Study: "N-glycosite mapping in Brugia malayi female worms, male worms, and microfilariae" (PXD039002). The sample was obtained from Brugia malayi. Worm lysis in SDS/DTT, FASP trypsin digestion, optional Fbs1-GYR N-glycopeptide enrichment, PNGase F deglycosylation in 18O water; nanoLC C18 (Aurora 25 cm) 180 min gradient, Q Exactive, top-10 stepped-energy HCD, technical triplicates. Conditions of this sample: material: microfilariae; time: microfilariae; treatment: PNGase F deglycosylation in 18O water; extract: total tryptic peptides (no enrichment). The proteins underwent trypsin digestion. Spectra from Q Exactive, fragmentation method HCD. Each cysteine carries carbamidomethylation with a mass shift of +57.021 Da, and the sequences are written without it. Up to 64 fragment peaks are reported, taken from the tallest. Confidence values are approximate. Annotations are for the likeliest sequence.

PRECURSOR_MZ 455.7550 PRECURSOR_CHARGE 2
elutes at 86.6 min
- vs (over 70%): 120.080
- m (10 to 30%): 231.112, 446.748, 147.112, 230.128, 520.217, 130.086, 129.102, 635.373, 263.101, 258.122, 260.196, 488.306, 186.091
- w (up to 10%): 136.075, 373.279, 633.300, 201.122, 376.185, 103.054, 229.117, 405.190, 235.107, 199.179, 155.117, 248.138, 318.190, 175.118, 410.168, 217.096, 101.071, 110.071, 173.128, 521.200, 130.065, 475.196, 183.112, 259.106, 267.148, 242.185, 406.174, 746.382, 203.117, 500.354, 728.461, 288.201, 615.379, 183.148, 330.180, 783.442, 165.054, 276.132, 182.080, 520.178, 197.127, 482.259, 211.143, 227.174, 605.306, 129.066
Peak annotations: 147.11 [y1]; 260.20 [y2]; 373.28 [y3]; 488.31 [y4]; 635.37 [y5]; 318.19 [y5++]; 276.13 [b2]; 129.10 [y1-H2O]; 130.09 [y1-NH3]; 242.19 [y2-H2O]; 258.12 [b2-H2O]; 259.11 [b2-NH3]; 405.19 [b3-H2O]; 406.17 [b3-NH3]; 520.22 [b4-H2O]; 521.20 [b4-NH3]; 633.30 [b5-H2O]; 746.38 [b6-H2O]; 101.07 [a1]; 248.14 [a2]; 446.75 [precursor-H2O++]; 199.18 [LL-CO internal]; 201.12 [DL-CO internal]; 227.17 [LL internal]; 229.12 [DL internal]; 235.11 [FD-CO internal]; 263.10 [FD internal]; 376.19 [FDL internal]; 410.17 [FFD internal]; 120.08 [F immonium]
Best hit: QFFDLLK (0.99)
PTMs: none; Precursor error: -0.6 ppm; Cleavages seen: 5 of 6; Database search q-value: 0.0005; Precursor neutral mass: 909.495 Da